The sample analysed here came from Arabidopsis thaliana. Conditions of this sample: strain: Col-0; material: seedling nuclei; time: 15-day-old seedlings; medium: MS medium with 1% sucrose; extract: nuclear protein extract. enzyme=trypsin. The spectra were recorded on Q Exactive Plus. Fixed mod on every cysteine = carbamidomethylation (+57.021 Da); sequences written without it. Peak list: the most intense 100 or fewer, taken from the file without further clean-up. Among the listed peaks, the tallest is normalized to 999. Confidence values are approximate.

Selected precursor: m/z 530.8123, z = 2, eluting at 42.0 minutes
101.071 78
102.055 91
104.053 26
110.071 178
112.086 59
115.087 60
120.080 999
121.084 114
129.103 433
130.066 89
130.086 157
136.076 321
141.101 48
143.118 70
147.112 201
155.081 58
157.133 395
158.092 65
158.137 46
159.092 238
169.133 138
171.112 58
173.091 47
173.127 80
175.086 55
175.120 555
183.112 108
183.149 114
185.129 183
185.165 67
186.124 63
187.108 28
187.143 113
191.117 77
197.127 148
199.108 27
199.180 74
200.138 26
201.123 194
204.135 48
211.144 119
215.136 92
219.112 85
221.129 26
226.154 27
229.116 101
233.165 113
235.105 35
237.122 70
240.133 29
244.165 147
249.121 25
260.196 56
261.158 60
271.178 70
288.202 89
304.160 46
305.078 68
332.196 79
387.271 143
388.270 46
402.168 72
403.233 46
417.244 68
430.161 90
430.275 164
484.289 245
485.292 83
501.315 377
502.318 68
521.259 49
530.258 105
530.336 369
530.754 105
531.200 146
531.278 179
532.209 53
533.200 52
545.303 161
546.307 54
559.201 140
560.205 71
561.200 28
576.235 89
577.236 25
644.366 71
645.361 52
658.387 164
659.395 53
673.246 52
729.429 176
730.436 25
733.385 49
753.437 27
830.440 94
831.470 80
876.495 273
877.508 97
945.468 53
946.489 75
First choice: AIFAIDGVVR - 0.99
Modified residues: none
Formula: C49H81N13O13
Error: +2.2 ppm
Cleavages seen: 6 of 9
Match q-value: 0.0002
Precursor neutral mass: 1059.610 Da
Peak assignments: R-NH3 immonium (112.09) | F immonium (120.08) | F immonium isotope (121.08) | a2 (157.13) | y1-NH3 (158.09) | a2 isotope (158.14) | y1 (175.12) | b2 (185.13) | b3 (332.20) | b4 (403.23) | y4 (430.28) | y5 (545.30) | y5 isotope (546.31) | y6 (658.39) | y6 isotope (659.40) | y7 (729.43) | y7 isotope (730.44) | y8 (876.50)